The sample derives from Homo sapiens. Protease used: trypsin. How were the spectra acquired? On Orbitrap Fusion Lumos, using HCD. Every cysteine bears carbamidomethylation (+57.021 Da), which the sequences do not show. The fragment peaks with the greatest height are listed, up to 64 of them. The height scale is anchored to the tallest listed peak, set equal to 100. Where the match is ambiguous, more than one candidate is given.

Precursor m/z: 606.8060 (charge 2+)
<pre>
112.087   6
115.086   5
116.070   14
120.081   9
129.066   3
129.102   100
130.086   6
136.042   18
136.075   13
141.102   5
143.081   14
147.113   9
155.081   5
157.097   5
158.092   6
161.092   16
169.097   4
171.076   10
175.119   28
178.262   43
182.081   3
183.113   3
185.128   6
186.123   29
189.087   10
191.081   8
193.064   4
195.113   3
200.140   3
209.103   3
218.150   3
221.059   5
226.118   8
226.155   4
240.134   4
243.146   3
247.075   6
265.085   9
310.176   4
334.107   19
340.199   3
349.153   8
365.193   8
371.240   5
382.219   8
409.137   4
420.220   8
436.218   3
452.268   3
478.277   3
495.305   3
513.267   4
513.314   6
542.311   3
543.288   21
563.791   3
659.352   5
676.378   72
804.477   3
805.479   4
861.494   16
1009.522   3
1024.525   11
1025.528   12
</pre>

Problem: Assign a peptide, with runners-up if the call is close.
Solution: STM[Dioxidation]GKPQRLY (prob. 90%)

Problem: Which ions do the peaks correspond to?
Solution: 112.09 -> immonium R-NH3 | 136.08 -> immonium Y | 161.09 -> a2 | 171.08 -> b2-H2O | 182.08 -> y1 | 189.09 -> b2 | 334.11 -> b3-H2O | 349.15 -> int M[Dioxidation]GK | 382.22 -> int PQR | 409.14 -> b4 | 495.31 -> int PQRL | 659.35 -> y5-NH3 | 676.38 -> y5 | 804.48 -> y6 | 861.49 -> y7 | 1024.53 -> y8 | 1025.53 -> y8+i